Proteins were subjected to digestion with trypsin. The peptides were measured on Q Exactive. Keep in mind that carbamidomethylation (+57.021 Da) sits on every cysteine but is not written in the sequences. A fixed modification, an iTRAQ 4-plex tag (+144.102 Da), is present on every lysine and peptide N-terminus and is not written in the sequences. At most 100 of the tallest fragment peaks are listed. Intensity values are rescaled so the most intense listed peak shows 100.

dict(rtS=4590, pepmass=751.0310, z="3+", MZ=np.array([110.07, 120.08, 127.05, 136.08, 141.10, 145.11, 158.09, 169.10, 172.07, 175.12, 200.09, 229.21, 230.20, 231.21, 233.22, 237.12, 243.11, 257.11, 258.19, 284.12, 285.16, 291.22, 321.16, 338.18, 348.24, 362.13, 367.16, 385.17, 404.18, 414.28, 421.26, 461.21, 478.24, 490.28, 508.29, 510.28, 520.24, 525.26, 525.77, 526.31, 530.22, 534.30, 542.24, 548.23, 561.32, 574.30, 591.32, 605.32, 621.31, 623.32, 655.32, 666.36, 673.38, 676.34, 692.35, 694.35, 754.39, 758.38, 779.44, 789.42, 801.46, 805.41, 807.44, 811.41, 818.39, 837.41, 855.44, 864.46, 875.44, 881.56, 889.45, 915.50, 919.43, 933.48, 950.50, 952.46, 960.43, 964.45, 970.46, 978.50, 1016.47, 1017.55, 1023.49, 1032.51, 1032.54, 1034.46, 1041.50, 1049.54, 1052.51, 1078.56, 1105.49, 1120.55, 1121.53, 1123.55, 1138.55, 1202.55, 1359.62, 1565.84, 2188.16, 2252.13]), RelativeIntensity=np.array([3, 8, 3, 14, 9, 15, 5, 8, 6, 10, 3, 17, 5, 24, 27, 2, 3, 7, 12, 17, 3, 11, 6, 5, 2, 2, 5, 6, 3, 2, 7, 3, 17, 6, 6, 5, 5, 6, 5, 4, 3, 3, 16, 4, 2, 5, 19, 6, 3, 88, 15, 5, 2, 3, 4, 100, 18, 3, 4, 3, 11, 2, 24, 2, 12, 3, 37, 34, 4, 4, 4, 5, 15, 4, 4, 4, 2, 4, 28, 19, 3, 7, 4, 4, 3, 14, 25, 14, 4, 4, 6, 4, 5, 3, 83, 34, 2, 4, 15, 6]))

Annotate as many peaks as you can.
175.12 is y1 +R; 338.18 is y2 +Y; 243.11 is y3 2+ +M[Oxidation]; 542.24 is y4 +G; 655.32 is y5 +I; 818.39 is y6 +Y; 919.43 is y7 +T; 1034.46 is y8 +D; 1105.49 is y9 +A; 1202.55 is y10 +P; 258.19 is b1 +L; 421.26 is b2 +Y; 508.29 is b3 +S; 623.32 is b4 +D; 694.35 is b5 +A; 807.44 is b6 +L; 864.46 is b7 +G; 978.50 is b8 +N; 1049.54 is b9 +A; 158.09 is y1-NH3; 321.16 is y2-NH3; 478.24 is y4-CH4SO; 591.32 is y5-CH4SO; 754.39 is y6-CH4SO; 855.44 is y7-CH4SO; 970.46 is y8-CH4SO; 1041.50 is y9-CH4SO; 1138.55 is y10-CH4SO; 490.28 is b3-H2O; 676.34 is b5-H2O; 789.42 is b6-H2O; 1032.51 is b9-NH3; 230.20 is a1; 666.36 is a5; 779.44 is a6; 950.50 is a8; 141.10 is int. AP-CO; 169.10 is int. AP; 172.07 is int. GN; 284.12 is int. PAD; 285.16 is int. LGN; 385.17 is int. PADT; 548.23 is int. PADTY; 136.08 is imm. Y; 145.11 is whole tag

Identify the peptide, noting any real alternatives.
LYSDALGNAPADTYIGM[Oxidation]YR - 0.99

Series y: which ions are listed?
y1, y2, y3, y4, y5, y6, y7, y8, y9 and y10.

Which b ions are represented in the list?
b1, b2, b3, b4, b5, b6, b7, b8 and b9.

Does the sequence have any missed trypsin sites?
No site was missed.